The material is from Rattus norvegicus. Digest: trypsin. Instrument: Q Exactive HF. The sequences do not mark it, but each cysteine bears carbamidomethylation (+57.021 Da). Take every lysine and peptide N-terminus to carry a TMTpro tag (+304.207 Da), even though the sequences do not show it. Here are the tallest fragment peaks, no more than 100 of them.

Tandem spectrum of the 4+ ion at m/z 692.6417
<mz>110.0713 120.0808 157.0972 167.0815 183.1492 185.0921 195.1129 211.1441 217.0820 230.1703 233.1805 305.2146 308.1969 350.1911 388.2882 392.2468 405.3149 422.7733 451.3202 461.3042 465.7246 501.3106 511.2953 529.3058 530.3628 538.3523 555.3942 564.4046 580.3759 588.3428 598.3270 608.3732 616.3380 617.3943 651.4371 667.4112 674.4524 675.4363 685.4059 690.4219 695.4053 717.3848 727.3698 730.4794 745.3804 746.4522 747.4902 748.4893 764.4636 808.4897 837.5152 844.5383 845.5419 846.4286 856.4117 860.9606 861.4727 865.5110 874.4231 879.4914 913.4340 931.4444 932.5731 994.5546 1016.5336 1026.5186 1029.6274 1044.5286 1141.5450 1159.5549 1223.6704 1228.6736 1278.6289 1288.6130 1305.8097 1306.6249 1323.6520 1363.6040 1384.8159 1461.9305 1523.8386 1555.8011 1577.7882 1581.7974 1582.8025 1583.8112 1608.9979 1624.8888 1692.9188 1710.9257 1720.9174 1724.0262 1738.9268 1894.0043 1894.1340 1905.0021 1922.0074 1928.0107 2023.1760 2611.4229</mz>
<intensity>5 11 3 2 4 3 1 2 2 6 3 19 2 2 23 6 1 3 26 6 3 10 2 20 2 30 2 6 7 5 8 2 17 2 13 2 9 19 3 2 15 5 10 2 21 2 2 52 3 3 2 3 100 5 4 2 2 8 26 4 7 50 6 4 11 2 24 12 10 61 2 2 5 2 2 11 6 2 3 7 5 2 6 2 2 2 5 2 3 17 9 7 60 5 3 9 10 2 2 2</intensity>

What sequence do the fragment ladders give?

The precursor's neutral mass is 2766.538 Da, given m/z 692.6417 and charge 4+.

y ladder, starting at 19.018 for water plus a proton, read from the C-terminus:
y1 451.3202: +432.3024 = K(+304.21)
y2 538.3523: +87.0321 = S
y3 651.4371: +113.0848 = L/I
y4 748.4893: +97.0522 = P
y5 845.5419: +97.0526 = P
y6 932.5731: +87.0312 = S
y7 1029.6274: +97.0543 = P
y8 1461.9305: +432.3031 = K(+304.21)
y9 1608.9979: +147.0674 = F
y10 1724.0262: +115.0283 = D
y12 1894.1340: +170.1078 = a gap that fits A + V, or G + L/I (order open)
y13 2023.1760: +129.0420 = E
Gap between the last y ion and the whole peptide (MH+): 744.37 = a gap of unknown composition

b series, reading in from the N-terminus, initial value a proton (1.007):
b1 392.2468: +391.2395 = S with the terminal +304.21
b2 529.3058: +137.0590 = H
b3 616.3380: +87.0322 = S
b4 745.3804: +129.0424 = E
b5 874.4231: +129.0427 = E
b6 931.4444: +57.0213 = G
b7 1044.5286: +113.0842 = L/I
b8 1159.5549: +115.0263 = D
b9 1306.6249: +147.0700 = F
b10 1738.9268: +432.3019 = K(+304.21)

This spectrum was matched to SHSEEGLDFKPSPPLSK, which has a computed mass of 2766.537 Da. The steps do not tell L from I, so the letters chosen there are not shown by the ladders.

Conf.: high
Peak annotations: y5 = 845.5419; b8 = 1159.5549; b10 = 1738.9268; y4 = 748.4893; b6 = 931.4444; y2 = 538.3523; y1 = 451.3202; b5 = 874.4231; y7 = 1029.6274; b4 = 745.3804; b2 = 529.3058; cleaved tag = 305.2146; a10 = 1710.9257; b3 = 616.3380; internal-DFK = 695.4053; y3 = 651.4371; b7 = 1044.5286; imm F = 120.0808; a7 = 1016.5336; b9 = 1306.6249; b4-H2O = 727.3698; b8-H2O = 1141.5450; a2 = 501.3106; b12-H2O = 1905.0021; b10-H2O = 1720.9174; b3-H2O = 598.3270; b6-H2O = 913.4340; internal-FK = 580.3759; y10 = 1724.0262; y8 = 1461.9305; b1 = 392.2468; y6 = 932.5731; a4 = 717.3848; y9 = 1608.9979; a9 = 1278.6289; a5 = 846.4286; imm H = 110.0713; a3 = 588.3428; internal-PL-CO = 183.1492; b5-H2O = 856.4117; internal-LDFK = 808.4897; internal-FKPS = 764.4636; internal-PS-CO = 157.0972; y12 = 1894.1340; internal-PS = 185.0921; b10-H2O 2+ = 860.9606; y4-H2O = 730.4794; internal-PS-H2O = 167.0815; internal-PPL = 308.1969; internal-PL = 211.1441; internal-SE = 217.0820; b7-H2O = 1026.5186; internal-KP = 530.3628; b2-H2O = 511.2953; b9-H2O = 1288.6130; y13 = 2023.1760; internal-KPS = 617.3943; internal-PP = 195.1129